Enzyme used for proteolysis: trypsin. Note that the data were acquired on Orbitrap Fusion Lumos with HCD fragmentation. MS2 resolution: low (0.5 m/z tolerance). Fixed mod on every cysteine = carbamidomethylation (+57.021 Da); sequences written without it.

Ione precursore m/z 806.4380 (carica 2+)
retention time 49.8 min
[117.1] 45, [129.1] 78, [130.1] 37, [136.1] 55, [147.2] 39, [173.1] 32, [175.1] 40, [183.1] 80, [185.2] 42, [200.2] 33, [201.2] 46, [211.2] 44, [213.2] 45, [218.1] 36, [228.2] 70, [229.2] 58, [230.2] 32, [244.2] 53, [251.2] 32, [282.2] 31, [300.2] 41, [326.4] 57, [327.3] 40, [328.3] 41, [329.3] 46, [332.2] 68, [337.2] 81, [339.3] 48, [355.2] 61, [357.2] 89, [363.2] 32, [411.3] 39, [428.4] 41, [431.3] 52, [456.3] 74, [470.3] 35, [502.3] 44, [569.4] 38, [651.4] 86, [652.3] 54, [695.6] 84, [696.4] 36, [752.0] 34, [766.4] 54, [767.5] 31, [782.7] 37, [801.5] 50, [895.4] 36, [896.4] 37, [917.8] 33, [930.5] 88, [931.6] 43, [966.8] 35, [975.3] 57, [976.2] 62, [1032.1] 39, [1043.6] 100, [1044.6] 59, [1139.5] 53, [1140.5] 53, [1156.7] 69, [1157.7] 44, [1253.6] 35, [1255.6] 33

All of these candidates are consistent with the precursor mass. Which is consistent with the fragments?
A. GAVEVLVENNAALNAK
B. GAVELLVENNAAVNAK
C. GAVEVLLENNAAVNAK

GAVEVLLENNAAVNAK, listed as C.

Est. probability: 99%
Fragment matches: 147.2 is y1+ | 218.1 is y2+ | 332.2 is y3+ | 431.3 is y4+ | 502.3 is y5+ | 801.5 is y8+ | 930.5 is y9+ | 1043.6 is y10+ | 1156.7 is y11+ | 1255.6 is y12+ | 129.1 is b2+ | 228.2 is b3+ | 357.2 is b4+ | 456.3 is b5+ | 569.4 is b6+ | 200.2 is a3+ or y2-H2O+ | 931.6 is y9+ M+1 | 1044.6 is y10+ M+1 | 1157.7 is y11+ M+1